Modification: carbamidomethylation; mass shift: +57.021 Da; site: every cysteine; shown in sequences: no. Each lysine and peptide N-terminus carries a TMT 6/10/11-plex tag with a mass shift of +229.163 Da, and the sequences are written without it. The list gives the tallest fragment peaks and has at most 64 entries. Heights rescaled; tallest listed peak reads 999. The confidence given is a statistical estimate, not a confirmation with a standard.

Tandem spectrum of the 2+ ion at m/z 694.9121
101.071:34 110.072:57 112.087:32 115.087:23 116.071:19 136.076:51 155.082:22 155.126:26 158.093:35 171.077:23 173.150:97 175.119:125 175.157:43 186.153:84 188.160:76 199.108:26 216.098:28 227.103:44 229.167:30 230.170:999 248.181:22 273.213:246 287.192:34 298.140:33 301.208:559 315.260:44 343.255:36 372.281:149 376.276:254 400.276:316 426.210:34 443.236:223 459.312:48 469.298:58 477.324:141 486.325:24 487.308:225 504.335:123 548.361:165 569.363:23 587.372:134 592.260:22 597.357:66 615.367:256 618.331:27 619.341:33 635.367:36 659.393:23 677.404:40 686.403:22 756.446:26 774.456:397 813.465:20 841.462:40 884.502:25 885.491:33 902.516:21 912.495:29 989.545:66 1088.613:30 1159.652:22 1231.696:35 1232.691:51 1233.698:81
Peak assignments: 376.276 = y_1 +K, 477.324 = y_2 +T, 548.361 = y_3 +A, 677.404 = y_4 +E, 774.456 = y_5 +P, 902.516 = y_6 +Q, 989.545 = y_7 +S, 1088.613 = y_8 +V, 301.208 = b_1 +A, 400.276 = b_2 +V, 487.308 = b_3 +S, 615.367 = b_4 +Q, 841.462 = b_6 +PE, 912.495 = b_7 +A, 659.393 = y_4-H2O, 756.446 = y_5-H2O, 884.502 = y_6-H2O, 885.491 = y_6-NH3, 469.298 = b_3-H2O, 597.357 = b_4-H2O, 273.213 = a_1, 372.281 = a_2, 459.312 = a_3, 587.372 = a_4, 813.465 = a_6, 686.403 = prec-NH3²⁺, 199.108 = int. PE-CO, 216.098 = int. SQ, 227.103 = int. PE, 298.140 = int. PEA, 101.071 = Imm-Q, 230.170 = intact tag
Top hit: AVSQPEATK
Conf.: very high
Mods: only the fixed ones; Molecular formula: C55[13C]8H107N13[15N]2O19; Precursor mass error: +1.4 ppm; Bond coverage: 8 of 8; Residues whose order the peaks leave open: none

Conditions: Species sampled: Homo sapiens. Proteins were proteolysed with trypsin. Note that the data were acquired on Q Exactive with HCD fragmentation.